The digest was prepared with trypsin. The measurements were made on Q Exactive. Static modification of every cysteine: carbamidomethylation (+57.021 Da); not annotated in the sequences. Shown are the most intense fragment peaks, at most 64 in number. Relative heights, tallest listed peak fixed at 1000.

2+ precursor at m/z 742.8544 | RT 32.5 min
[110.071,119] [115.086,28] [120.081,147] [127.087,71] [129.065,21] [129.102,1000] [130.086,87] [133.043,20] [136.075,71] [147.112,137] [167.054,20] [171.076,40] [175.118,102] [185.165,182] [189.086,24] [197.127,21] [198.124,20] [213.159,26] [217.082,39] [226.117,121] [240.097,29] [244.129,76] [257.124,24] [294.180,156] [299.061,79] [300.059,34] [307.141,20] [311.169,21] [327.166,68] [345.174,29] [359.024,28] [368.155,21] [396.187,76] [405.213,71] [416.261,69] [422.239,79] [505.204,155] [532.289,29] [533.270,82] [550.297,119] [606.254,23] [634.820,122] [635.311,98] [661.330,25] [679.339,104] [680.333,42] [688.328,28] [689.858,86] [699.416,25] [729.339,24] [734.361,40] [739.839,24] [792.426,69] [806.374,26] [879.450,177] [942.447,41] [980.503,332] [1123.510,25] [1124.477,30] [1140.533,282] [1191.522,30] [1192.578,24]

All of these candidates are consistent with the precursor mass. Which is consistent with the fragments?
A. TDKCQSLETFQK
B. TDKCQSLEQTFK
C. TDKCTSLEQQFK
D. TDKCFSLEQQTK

The answer is C. The number of matched b and y ions is 8 for A, 9 for B, 16 for C and 7 for D.

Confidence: 99%
Fragment assignments: 147.112: y1; 294.180: y2; 422.239: y3; 550.297: y4; 679.339: y5; 792.426: y6; 879.450: y7; 980.503: y8; 1140.533: y9; 634.820: y10^2+; 217.082: b2; 345.174: b3; 505.204: b4; 606.254: b5; 806.374: b7; 1191.522: b10; 129.102: y1-H2O; 130.086: y1-NH3; 405.213: y3-NH3; 532.289: y4-H2O; 533.270: y4-NH3; 661.330: y5-H2O; 1123.510: y9-NH3; 327.166: b3-H2O; 189.086: a2; 244.129: internal DK; 257.124: internal QQ; 120.081: immonium F; 133.043: immonium C(cam)